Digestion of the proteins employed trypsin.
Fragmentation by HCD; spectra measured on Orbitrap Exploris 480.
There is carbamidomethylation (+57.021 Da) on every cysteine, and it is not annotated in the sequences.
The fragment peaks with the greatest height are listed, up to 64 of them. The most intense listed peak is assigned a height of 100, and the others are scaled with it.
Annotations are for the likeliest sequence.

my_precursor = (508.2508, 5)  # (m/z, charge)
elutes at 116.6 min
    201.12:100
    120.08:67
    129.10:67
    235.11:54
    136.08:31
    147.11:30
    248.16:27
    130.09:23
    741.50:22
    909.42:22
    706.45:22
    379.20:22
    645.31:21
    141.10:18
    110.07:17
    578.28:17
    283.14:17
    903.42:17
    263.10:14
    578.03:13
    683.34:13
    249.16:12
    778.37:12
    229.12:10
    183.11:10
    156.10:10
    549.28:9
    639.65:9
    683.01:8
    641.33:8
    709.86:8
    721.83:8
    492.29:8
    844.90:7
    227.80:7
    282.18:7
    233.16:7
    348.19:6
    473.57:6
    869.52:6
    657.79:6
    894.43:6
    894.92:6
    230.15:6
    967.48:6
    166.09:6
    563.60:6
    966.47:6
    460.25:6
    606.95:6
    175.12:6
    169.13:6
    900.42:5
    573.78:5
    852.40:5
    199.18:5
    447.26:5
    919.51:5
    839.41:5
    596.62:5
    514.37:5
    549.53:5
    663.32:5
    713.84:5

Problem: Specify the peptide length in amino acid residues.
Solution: 20 residues in total.

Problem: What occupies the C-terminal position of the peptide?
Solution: K, lysine.

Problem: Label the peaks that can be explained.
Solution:
147.11: y1
248.16: y2
379.20: y3
492.29: y4
641.33: y10(2+)
709.86: y11(2+)
473.57: y11(3+)
903.42: y14(2+)
967.48: y15(2+)
645.31: y15(3+)
683.01: y16(3+)
229.12: b2
894.43: b14(2+)
596.62: b14(3+)
639.65: b15(3+)
129.10: y1-H2O
130.09: y1-NH3
230.15: y2-H2O
894.92: y14-NH3(2+)
201.12: a2
235.11: internal-DF-CO
263.10: internal-DF
110.07: imm. H
120.08: imm. F
683.34: y16(3+) 13C

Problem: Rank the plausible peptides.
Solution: DIDFLKEEEHDRFLEEIMTK
Reliability: very high, 99%
Alternative assignments: -

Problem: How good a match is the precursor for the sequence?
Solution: The m/z calculates to 508.2504, so the error is +0.8 ppm.

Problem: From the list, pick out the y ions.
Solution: y1, y2, y3, y4, y10, y11, y14, y15 and y16.